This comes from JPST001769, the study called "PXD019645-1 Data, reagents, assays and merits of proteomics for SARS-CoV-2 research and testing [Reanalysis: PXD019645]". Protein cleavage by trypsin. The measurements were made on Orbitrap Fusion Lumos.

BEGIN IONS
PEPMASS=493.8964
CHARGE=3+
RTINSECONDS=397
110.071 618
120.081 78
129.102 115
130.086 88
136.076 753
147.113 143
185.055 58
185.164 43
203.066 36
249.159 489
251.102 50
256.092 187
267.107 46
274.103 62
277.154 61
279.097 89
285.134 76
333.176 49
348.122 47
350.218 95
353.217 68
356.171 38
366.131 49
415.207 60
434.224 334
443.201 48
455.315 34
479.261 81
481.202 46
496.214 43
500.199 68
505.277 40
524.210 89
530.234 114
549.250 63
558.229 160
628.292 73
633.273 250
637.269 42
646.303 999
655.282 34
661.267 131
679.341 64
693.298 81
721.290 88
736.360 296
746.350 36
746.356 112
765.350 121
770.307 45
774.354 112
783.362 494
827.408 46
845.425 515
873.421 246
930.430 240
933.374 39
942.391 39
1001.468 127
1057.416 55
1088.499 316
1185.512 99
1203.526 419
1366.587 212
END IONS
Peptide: IYDSAFHPDTGEK
Conf.: fairly confident, 85%
Other possibilities: LYDSAFHPDTGEK - doubtful, 15%
Leucine and isoleucine cannot be told apart here.
Formula: C66H94N16O23 | Theoretical neutral mass: 1478.6678 Da | Error: -0.3 ppm | Explained intensity: 68% | Residues the ladder does not order: G11-E12
Interpreted peaks for the leading candidate: imm(H) 110.071, imm(F) 120.081, y1-H2O 129.102, y1-NH3 130.086, imm(Y) 136.076, y1 147.113, internal DS-H2O 185.055, internal DS 203.066, a2 249.159, internal YD-CO 251.102, internal DSA-H2O 256.092, internal DSA 274.103, b2 277.154, internal YD 279.097, internal FH 285.134, y3 333.176, internal AFH 356.171, internal YDS 366.131, y4 434.224, internal SAFH 443.201, internal PDTGE 500.199, y5 549.250, y6-H2O 628.292, y6 646.303, y7-H2O 765.350, y7 783.362, y8 930.430, y9 1001.468, y10 1088.499, y11-H2O 1185.512, y11 1203.526, y12 1366.587